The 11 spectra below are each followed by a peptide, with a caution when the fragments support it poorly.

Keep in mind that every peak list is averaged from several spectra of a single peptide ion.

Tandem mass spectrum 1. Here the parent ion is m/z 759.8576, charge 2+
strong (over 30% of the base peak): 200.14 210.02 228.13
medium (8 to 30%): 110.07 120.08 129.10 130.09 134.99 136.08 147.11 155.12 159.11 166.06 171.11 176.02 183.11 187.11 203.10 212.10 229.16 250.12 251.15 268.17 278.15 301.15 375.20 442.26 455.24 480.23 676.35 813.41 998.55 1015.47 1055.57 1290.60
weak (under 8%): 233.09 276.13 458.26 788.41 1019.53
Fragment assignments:
ion	m/z
immonium H	110.07
immonium F	120.08
y1-H2O	129.10
y1-NH3	130.09
y1	147.11
int PVA	268.17
y2	278.15
y4	480.23
y6	676.35
y7	813.41
y9	1015.47
y11	1290.60
Top candidate: N(deam)IFQSDHPVAMMK
Confidence: moderate, 80%
Alternatives: NIFQ(deam)SDHPVAMMK (very low, 15%)
The site of the modification is ambiguous.
Species: Escherichia coli

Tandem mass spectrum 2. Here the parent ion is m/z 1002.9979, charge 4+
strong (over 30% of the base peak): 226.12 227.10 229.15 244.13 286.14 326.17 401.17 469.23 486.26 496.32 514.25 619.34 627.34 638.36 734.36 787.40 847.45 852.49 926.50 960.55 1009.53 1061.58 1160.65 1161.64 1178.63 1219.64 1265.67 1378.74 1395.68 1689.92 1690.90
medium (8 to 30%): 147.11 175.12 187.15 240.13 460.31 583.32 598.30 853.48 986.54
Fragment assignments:
ion	m/z
y1	147.11
b3	240.13
int VAD	286.14
int PEV	326.17
b12++	598.30
y5	619.34
y6	734.36
y7	847.45
b10	1009.53
y9	1061.58
y10	1160.65
y10 M+1	1161.64
b14	1395.68
Top candidate: PAAKPQETSVADEAPEVTATVISYDN(deam)YVTILDEETLK
Confidence: high, 90%
Share of listed intensity explained: 34% | Species: Escherichia coli | Order not shown by the fragments: P1-A3, K4-V10, A11-D12, E13-A14, P15-Y27, T29-I30, E33-L36

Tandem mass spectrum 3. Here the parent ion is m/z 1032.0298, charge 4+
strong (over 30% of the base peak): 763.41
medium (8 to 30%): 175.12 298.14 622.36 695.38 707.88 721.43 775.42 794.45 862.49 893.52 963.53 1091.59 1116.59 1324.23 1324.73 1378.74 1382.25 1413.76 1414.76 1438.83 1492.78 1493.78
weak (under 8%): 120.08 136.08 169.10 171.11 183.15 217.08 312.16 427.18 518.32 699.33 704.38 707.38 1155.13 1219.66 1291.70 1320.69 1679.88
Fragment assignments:
ion	m/z
y1	175.12
int VPD	312.16
y4	518.32
y6	704.38
y13++	707.88
y7	775.42
y21++	1155.13
y22++	1219.66
y24++	1324.73
y25++	1382.25
y13	1414.76
Top candidate: NQHVPDWRESIDPIEAVRPAWLTPTVN(deam)NIAADLMVR
Confidence: very low, 35%
Alternatives: NQHVPDWRESIDPIEAVRPAWLTPTVNN(deam)IAADLMVR (very low, 30%); N(deam)QHVPDWRESIDPIEAVRPAWLTPTVNNIAADLMVR (very low, 20%)
The site of the modification is ambiguous.
Species: Escherichia coli

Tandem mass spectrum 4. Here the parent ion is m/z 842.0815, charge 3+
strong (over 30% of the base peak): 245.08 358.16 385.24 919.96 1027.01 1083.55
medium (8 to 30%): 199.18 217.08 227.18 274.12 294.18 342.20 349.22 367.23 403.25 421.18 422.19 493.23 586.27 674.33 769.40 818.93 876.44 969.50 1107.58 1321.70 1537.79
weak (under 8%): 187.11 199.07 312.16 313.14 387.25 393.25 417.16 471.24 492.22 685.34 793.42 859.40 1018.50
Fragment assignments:
ion	m/z
a2	217.08
b2	245.08
y2	294.18
int LLD	342.20
b3	358.16
y3	393.25
int DVSD	417.16
b4	471.24
b5	586.27
b6	685.34
y6	793.42
Top candidate: N(deam)ELLDVSDVSETIN(deam)SIREDVFK
Confidence: high, 90%
Share of listed intensity explained: 35% | Species: Escherichia coli | Order not shown by the fragments: N1-E2, S7-I16, R17-D19, F21-K22

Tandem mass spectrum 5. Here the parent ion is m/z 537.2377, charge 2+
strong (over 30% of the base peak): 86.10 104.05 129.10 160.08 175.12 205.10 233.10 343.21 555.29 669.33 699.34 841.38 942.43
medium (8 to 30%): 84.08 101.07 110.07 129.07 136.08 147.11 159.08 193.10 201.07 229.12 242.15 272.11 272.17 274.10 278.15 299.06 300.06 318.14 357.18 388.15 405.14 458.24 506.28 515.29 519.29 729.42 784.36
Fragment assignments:
ion	m/z
immonium M	104.05
int TG	159.08
y1	175.12
a2	205.10
b2	233.10
b3-H2O	272.11
y2	272.17
int TGD	274.10
y5++	278.15
y3	343.21
int TGDN	388.15
b4	405.14
y4	458.24
y5	555.29
y6	669.33
y7	784.36
y8	841.38
y9	942.43
Top candidate: MTGDNPDAPR
Confidence: very high, 99%
Share of listed intensity explained: 61% | Species: Escherichia coli | Order not shown by the fragments: none

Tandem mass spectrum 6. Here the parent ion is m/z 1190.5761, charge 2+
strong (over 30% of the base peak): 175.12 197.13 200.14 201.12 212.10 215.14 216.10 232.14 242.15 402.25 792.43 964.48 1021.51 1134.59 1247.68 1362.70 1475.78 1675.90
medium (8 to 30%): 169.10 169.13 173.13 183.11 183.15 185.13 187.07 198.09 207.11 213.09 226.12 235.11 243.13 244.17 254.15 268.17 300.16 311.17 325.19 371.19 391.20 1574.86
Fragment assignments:
ion	m/z
int TV-CO	173.13
y1	175.12
int TV-H2O	183.11
b2-H2O	198.09
int TV	201.12
b2	216.10
y2	232.14
int NYL	391.20
y4	402.25
y7	792.43
y9	964.48
y10	1021.51
y11	1134.59
y12	1247.68
y13	1362.70
y14	1475.78
y15	1574.86
y16	1675.90
Top candidate: NTMDN(deam)GATVLDILGGDNYLGLGR
Confidence: very high, 99%
Share of listed intensity explained: 58% | Species: Escherichia coli | Order not shown by the fragments: N1-T2, M3-A7, G15-D16, N17-L19, G20-L21

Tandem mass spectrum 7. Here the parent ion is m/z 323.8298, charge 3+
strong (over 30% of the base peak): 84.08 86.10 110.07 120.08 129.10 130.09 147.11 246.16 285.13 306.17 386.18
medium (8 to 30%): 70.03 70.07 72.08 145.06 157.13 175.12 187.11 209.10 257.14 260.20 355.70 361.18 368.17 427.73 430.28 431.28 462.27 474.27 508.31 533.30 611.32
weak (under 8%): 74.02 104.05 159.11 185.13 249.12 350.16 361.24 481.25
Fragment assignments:
ion	m/z
immonium V	72.08
immonium L/I	86.10
immonium H	110.07
a2	145.06
y1	175.12
y2	246.16
y5++	306.17
y6++	355.70
y3	361.18
y8++	427.73
y4	474.27
y5	611.32
Top candidate: N(deam)GSVHIDAR
Confidence: very high, 99%
Share of listed intensity explained: 39% | Species: Escherichia coli | Order not shown by the fragments: G2-S3

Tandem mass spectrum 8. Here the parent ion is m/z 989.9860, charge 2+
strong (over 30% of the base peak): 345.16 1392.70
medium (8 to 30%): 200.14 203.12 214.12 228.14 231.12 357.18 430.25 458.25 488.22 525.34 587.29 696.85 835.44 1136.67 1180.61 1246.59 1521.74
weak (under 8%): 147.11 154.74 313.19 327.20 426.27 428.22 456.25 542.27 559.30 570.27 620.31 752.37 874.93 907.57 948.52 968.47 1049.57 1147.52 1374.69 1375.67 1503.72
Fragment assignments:
ion	m/z
y1	147.11
int NL-CO	200.14
a2	203.12
int VN	214.12
int NL	228.14
b2	231.12
int VNL	327.20
b3	345.16
int NLE	357.18
a4	430.25
int VNLE	456.25
b4	458.25
a5	559.30
b5-NH3	570.27
b5	587.29
y5	620.31
y12++	696.85
y13-H2O++	752.37
y7	835.44
y15++	874.93
y8	948.52
y9	1049.57
y10	1180.61
y12-H2O	1374.69
y12-NH3	1375.67
y12	1392.70
y13-H2O	1503.72
y13	1521.74
Top candidate: MVNLEPDMTISKNEMVK
Confidence: very high, 99%
Share of listed intensity explained: 82% | Species: Escherichia coli | Order not shown by the fragments: M1-V2, P6-D7, S11-K12, N13-V16

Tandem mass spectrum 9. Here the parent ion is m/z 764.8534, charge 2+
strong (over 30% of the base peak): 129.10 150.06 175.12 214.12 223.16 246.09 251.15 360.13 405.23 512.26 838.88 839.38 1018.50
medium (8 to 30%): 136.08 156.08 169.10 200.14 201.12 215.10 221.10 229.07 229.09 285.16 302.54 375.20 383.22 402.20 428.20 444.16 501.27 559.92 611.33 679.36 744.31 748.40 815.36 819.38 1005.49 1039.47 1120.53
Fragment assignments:
ion	m/z
y1	150.06
y2	221.10
b2-NH3	229.07
b2	246.09
b3	360.13
y8	744.31
y9	815.36
y11-NH3	1039.47
Top candidate: MNNIQLAHGSGGQAM
Confidence: high, 90%
Share of listed intensity explained: 24% | Species: Escherichia coli | Order not shown by the fragments: M1-N2, I4-L6, H8-Q13

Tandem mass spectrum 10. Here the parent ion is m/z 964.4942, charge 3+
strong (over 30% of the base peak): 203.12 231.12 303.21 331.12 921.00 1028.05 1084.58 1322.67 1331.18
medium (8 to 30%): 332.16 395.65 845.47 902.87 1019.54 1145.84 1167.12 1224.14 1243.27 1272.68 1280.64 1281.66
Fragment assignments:
ion	m/z
a2	203.12
b2	231.12
y2	303.21
int TND	331.12
b3	332.16
y7	845.47
y16++	921.00
y18-NH3++	1019.54
y18++	1028.05
y19++	1084.58
y22++	1280.64
y23-NH3++	1322.67
y23++	1331.18
Top candidate: MVTNDYIVDIANRDGQLQLNVTDRK
Confidence: high, 90%
Share of listed intensity explained: 75% | Species: Escherichia coli | Order not shown by the fragments: M1-V2, N4-Y6, V8-D9, I10-Q18, L19-D23, R24-K25

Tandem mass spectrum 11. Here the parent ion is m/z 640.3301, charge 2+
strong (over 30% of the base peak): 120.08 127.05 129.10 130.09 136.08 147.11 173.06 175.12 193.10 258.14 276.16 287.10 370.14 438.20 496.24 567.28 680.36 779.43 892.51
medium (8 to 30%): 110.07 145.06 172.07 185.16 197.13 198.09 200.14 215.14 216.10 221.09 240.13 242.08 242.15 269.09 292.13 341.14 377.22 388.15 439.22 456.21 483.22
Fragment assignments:
ion	m/z
y1-H2O	129.10
y1-NH3	130.09
immonium Y	136.08
a2	145.06
y1	147.11
int GN	172.07
b2	173.06
int GY-CO	193.10
int TL-H2O	197.13
int NT-H2O	198.09
int TL	215.14
int NT	216.10
int GY	221.09
int LAG	242.15
y2-H2O	258.14
b3-H2O	269.09
y2	276.16
b3	287.10
int AGY	292.13
b4-H2O	370.14
b4	388.15
y3	439.22
b5-H2O	483.22
y4	496.24
y5	567.28
y6	680.36
y7	779.43
y8	892.51
Top candidate: N(deam)GNTLVLAGYEK
Confidence: high, 90%
Alternatives: NGN(deam)TLVLAGYEK (very low, 5%)
The site of the modification is ambiguous.
Share of listed intensity explained: 78% | Order not shown by the fragments: N1-G2

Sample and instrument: The sample was obtained from Escherichia coli. The fragmentation method was HCD.